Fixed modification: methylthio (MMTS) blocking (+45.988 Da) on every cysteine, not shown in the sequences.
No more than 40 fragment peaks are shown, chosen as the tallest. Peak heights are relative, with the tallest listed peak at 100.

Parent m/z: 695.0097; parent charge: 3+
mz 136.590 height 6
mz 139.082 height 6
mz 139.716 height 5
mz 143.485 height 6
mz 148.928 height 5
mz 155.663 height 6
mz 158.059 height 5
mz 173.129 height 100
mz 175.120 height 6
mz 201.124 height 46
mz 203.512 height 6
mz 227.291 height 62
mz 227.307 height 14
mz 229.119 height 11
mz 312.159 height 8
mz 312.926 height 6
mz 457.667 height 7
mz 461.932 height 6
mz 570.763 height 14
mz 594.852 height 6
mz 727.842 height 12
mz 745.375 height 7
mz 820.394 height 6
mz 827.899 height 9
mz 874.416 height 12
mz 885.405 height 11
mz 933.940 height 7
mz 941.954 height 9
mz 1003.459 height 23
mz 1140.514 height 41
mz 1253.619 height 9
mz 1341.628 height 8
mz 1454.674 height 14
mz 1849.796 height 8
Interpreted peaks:
* 173.129 = a(2)
* 175.120 = y(1)
* 201.124 = b(2)
* 229.119 = int. LD
* 570.763 = y(8)(2+)
* 727.842 = y(11)(2+)
* 745.375 = y(5)
* 827.899 = y(13)(2+)
* 874.416 = y(6)
* 885.405 = y(14)(2+)
* 941.954 = y(15)(2+)
* 1003.459 = y(7)
* 1140.514 = y(8)
* 1253.619 = y(9)
* 1454.674 = y(11)
Peptide candidates:
#1 SLLDTVNSIHEEMYYLR, confident
Backbone bonds with an ion: 10 of 16

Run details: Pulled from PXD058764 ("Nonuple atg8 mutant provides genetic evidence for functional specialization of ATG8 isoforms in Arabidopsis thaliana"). Origin (species): Arabidopsis thaliana. Experimental condition: strain: Col-0; material: seedlings, 7-day-old; extract: streptavidin pull-down of biotinylated proteins, on-bead trypsin digest. Cleavage enzyme: trypsin. Acquisition: HCD on Orbitrap Exploris 480.